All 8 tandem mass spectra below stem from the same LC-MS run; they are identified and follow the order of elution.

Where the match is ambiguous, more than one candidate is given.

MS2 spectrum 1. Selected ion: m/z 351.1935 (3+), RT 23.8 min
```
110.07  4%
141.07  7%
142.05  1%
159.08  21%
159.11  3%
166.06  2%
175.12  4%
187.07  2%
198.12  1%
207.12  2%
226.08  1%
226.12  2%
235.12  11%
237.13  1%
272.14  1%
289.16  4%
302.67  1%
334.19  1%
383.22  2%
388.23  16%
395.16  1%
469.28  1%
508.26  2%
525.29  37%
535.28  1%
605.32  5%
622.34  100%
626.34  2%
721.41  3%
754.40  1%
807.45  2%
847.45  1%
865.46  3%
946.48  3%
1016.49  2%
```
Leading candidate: SPIGASGVAHR
Chance of being right: 90%
Peak assignments:
y1: 175.12
y3: 383.22
y6: 626.34
y8: 754.40
immonium H: 110.07
Looks chimeric with: DAGSVPHVNR (3+, m/z 351.18): b2 187.07, y2 289.16, y3 388.23, y4 525.29, y5 622.34, y6 721.41, y8 865.46

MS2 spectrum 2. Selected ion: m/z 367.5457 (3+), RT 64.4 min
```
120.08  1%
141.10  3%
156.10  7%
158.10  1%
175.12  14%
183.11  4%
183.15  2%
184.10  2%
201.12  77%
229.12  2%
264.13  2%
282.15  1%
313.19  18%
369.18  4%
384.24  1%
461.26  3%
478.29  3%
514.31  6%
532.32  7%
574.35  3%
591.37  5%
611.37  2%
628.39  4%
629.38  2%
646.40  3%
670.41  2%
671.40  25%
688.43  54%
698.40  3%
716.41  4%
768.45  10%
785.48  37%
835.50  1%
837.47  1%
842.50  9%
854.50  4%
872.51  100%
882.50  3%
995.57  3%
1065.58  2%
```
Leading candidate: DISPPIFRR
Chance of being right: 99%
Peak assignments:
y1: 175.12
y3: 478.29
y4: 591.37
y5: 688.43
y6: 785.48
y7: 872.51
b2: 229.12
y3-NH3: 461.26
y4-NH3: 574.35
y5-NH3: 671.40
y6-NH3: 768.45
y7-H2O: 854.50
a2: 201.12
int. SPP-H2O: 264.13
int. SPP: 282.15
int. PIFR: 514.31
int. PPIFR: 611.37
immonium F: 120.08

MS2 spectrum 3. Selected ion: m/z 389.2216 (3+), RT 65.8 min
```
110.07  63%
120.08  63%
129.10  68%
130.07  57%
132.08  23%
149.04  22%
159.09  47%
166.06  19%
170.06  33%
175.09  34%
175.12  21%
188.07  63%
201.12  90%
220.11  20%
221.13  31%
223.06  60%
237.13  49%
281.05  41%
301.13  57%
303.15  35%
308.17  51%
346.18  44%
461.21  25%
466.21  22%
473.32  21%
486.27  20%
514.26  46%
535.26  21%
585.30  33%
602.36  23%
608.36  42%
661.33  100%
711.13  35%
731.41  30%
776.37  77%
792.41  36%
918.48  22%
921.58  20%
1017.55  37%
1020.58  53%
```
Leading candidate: VHAIPLRSSW
Chance of being right: 90%
Peak assignments:
y4: 535.26
b2: 237.13
b3: 308.17
immonium H: 110.07
immonium W: 159.09

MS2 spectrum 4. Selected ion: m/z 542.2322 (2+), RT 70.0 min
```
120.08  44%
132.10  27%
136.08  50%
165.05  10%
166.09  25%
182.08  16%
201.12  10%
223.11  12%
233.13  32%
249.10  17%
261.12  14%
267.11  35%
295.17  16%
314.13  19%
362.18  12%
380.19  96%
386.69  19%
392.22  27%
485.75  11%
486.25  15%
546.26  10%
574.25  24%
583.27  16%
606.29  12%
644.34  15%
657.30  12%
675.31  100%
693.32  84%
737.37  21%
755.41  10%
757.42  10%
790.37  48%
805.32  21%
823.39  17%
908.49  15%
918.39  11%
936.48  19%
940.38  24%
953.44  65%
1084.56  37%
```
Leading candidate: NHTMVYDGF
Chance of being right: 90%
Peak assignments:
y1: 166.09
y2: 223.11
b5: 583.27
b8: 918.39
immonium F: 120.08
immonium Y: 136.08
Looks chimeric with: EHIPESPYL (2+, m/z 542.77): y1 132.10, b2 267.11, y2 295.17, b3 380.19, y3 392.22, b5 606.29, b6 693.32, b7 790.37, b8 953.44

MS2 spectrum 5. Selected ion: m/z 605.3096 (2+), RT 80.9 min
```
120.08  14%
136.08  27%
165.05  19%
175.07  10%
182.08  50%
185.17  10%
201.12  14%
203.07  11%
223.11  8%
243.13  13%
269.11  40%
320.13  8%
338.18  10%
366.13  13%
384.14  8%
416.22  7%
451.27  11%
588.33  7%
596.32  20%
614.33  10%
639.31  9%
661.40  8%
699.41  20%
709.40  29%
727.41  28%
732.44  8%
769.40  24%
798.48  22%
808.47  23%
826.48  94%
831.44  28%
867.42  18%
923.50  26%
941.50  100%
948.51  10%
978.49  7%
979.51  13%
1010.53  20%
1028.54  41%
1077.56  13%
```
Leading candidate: ETIRNLVDSY
Chance of being right: 99%
Peak assignments:
y1: 182.08
y2: 269.11
y3: 384.14
b5: 614.33
b6: 727.41
b7: 826.48
b8: 941.50
b9: 1028.54
y3-H2O: 366.13
b6-H2O: 709.40
b7-H2O: 808.47
b8-H2O: 923.50
b9-H2O: 1010.53
a6: 699.41
a7: 798.48
int. DS-CO: 175.07
int. DS: 203.07
immonium Y: 136.08

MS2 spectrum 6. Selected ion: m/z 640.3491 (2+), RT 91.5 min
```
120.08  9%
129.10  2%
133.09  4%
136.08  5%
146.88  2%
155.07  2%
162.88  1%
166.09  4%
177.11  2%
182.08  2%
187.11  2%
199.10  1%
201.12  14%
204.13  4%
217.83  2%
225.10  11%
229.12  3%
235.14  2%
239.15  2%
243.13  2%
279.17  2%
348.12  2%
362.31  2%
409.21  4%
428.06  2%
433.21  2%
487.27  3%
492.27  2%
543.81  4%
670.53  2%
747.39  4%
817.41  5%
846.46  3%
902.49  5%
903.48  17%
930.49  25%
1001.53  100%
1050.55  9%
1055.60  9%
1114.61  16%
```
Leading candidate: SHHREGLLAIF
Chance of being right: 99%
Peak assignments:
y1: 166.09
y2: 279.17
y9: 1055.60
b2: 225.10
b7: 817.41
b7++: 409.21
b8: 930.49
b9: 1001.53
b10: 1114.61
b9-H2O++: 492.27
a8: 902.49
immonium F: 120.08
Looks chimeric with: DIFGVEETAIGK (2+, m/z 639.83): y2 204.13, b2 229.12, b4 433.21, y7 747.39, y8 846.46, y9 903.48, y10 1050.55

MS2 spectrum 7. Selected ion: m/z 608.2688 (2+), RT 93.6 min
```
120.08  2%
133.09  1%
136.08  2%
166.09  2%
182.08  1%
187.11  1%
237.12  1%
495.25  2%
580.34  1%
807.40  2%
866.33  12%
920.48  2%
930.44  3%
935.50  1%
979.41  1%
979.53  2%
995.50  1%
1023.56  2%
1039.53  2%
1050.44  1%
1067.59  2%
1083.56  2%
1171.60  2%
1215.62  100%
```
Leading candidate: HHDMVMDLAF
Chance of being right: 90%
Peak assignments:
y1: 166.09
y2: 237.12
b7: 866.33
b8: 979.41
b9: 1050.44
immonium F: 120.08

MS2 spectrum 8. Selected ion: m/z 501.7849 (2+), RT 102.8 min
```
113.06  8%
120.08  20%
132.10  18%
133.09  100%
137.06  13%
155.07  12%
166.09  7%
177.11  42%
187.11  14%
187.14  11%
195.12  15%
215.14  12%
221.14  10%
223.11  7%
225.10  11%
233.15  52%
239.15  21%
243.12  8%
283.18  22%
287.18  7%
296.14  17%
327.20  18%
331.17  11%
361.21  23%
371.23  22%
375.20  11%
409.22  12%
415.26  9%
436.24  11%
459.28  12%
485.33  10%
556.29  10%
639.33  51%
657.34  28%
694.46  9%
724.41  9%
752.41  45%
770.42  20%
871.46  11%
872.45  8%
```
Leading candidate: SHAIFTITI
Chance of being right: 99%
Peak assignments:
y1: 132.10
y2: 233.15
b2: 225.10
b3: 296.14
b4: 409.22
b5: 556.29
b6: 657.34
b7: 770.42
b8: 871.46
b8++: 436.24
y2-H2O: 215.14
b6-H2O: 639.33
b7-H2O: 752.41
immonium F: 120.08

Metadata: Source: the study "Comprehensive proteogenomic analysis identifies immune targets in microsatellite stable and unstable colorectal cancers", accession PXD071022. The sample was sourced from Homo sapiens. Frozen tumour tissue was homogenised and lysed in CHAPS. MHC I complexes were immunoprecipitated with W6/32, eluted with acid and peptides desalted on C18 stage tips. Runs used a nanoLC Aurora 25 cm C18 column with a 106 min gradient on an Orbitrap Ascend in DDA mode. The sample: material: primary tumor tissue (colon); clinical group: colorectal adenocarcinoma; extract: HLA class I peptides (W6/32 immunoprecipitation). Proteolytic digestion was not part of the sample preparation. Acquisition instrument: Orbitrap Ascend.